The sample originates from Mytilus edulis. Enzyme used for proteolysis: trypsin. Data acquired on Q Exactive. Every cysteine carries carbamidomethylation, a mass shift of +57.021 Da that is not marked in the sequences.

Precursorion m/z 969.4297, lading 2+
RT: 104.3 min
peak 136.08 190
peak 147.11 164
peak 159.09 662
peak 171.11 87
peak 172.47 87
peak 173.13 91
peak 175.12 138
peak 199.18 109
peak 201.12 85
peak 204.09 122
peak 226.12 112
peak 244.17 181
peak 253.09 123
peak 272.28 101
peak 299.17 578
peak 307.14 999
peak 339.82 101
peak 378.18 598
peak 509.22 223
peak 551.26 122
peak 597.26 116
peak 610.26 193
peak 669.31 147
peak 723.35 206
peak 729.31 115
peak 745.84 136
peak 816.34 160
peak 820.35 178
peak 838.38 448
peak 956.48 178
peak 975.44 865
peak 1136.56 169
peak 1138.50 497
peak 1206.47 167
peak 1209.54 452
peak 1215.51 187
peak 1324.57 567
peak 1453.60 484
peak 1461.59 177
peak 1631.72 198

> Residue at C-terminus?
Lysine, written K.

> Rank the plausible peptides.
LGQWEDAYHDLTMACK - very high

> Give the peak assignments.
y2 (307.14); y8 (975.44); immonium W (159.09); y3 (378.18); b3 (299.17); y11 (1324.57); y9 (1138.50); y12 (1453.60); y10 (1209.54); y7 (838.38); y4 (509.22); y6 (723.35); b14 (1631.72); y5 (610.26); immonium Y (136.08); b10 (1215.51); y13^2 (820.35); y1 (147.11); int HD (253.09); b5-NH3 (597.26); b6 (729.31); b2 (171.11)

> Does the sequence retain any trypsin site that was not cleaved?
It has none.

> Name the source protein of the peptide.
ST13 (MEDL_22120, A0A8S3RF16), residues 196 to 211; it is shared, with other genes numbering 1.

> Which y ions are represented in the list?
y1, y2, y3, y4, y5, y6, y7, y8, y9, y10, y11, y12 and y13.